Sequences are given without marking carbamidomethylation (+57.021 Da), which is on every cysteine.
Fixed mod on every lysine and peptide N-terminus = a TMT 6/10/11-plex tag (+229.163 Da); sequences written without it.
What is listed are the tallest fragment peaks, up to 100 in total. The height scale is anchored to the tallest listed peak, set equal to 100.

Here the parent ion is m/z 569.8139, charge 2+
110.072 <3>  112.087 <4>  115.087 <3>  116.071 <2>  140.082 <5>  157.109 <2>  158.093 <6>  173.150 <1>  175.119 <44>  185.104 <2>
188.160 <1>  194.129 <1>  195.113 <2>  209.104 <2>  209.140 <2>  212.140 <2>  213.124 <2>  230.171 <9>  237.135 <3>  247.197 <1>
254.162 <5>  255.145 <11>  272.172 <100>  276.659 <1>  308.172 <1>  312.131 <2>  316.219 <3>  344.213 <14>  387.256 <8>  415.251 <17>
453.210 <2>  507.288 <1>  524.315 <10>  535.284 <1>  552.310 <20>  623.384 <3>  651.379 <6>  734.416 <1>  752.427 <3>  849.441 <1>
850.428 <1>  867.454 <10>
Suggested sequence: NAHVTDPR
P(correct): 0.99
Next best: none in contention
Elemental formula: C45[13C]4H80N15[15N]O15 | Precursor mass error: +3.4 ppm | Bond coverage: 7 of 7 | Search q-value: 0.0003 | Source protein: NADH dehydrogenase [ubiquinone] 1 alpha subcomplex subunit 6 (Ndufa6, Q9CQZ5) | Residues: 73-80
Assigned peaks: 175.119 [y1] | 272.172 [y2] | 344.213 [b1] | 415.251 [b2] | 552.310 [b3] | 651.379 [b4] | 752.427 [b5] | 867.454 [b6] | 157.109 [y1-H2O] | 158.093 [y1-NH3] | 254.162 [y2-H2O] | 255.145 [y2-NH3] | 535.284 [b3-NH3] | 734.416 [b5-H2O] | 849.441 [b6-H2O] | 850.428 [b6-NH3] | 316.219 [a1] | 387.256 [a2] | 524.315 [a3] | 623.384 [a4] | 209.104 [int AH] | 209.140 [int HV-CO] | 237.135 [int HV] | 308.172 [int AHV] | 453.210 [int HVTD] | 110.072 [H immonium] | 112.087 [R-NH3 immonium] | 230.171 [whole tag]

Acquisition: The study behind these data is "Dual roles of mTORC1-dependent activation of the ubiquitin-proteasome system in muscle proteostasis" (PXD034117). This sample is of Mus musculus origin. Experimental condition: material: skeletal muscle. The digest was prepared with trypsin. Analysis was carried out on Q Exactive HF.